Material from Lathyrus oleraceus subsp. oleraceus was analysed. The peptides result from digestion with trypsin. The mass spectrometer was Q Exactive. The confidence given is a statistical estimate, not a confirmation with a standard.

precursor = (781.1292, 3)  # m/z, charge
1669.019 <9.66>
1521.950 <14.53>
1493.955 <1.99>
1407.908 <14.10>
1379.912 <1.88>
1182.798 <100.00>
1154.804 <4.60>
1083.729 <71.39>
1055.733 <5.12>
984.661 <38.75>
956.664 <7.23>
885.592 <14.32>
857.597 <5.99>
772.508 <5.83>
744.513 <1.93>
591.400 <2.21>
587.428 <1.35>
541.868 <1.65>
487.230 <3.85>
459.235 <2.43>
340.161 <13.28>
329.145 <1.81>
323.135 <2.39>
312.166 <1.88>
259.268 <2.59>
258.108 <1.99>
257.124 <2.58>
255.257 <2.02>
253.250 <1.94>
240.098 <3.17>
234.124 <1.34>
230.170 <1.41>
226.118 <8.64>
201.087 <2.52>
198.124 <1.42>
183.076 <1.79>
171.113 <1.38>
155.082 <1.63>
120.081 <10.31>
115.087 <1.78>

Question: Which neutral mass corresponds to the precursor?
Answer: (m/z − 1.00728) × 3 = 2340.366 Da.

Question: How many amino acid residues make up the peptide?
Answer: The peptide is 18 residues long.

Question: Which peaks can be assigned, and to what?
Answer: imm F = 120.081 | internal VA = 171.113 | internal AE-H2O = 183.076 | internal PQ-CO = 198.124 | internal AE = 201.087 | internal PQ = 226.118 | whole tag = 230.170 | y_3-H2O = 257.124 | y_3-NH3 = 258.108 | internal AEQ = 329.145 | internal PQN = 340.161 | internal PQNF = 487.230 | b_1 = 587.428 | a_3 = 744.513 | b_3 = 772.508 | a_4 = 857.597 | b_4 = 885.592 | a_5 = 956.664 | b_5 = 984.661 | a_6 = 1055.733 | b_6 = 1083.729 | a_7 = 1154.804 | b_7 = 1182.798 | a_9 = 1379.912 | b_9 = 1407.908 | a_10 = 1493.955 | b_10 = 1521.950 | b_11 = 1669.019

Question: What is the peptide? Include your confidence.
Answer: [TMT6plex]-K[TMT6plex]GQLVVVPQNFVVAEQAG
Probability correct: 99%
Next best: none

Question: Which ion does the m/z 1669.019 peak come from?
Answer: m/z 1669.019 is due to b_11, that is, the first 11 residues (KGQLVVVPQNF), charge 1+.

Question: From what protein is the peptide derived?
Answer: Legumin J (LEGJ, P05692, Pisum sativum), residues 420 to 437; number of other genes with the same peptide: 3.

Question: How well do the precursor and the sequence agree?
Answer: Theory gives m/z 781.1263; the error is then +3.7 ppm.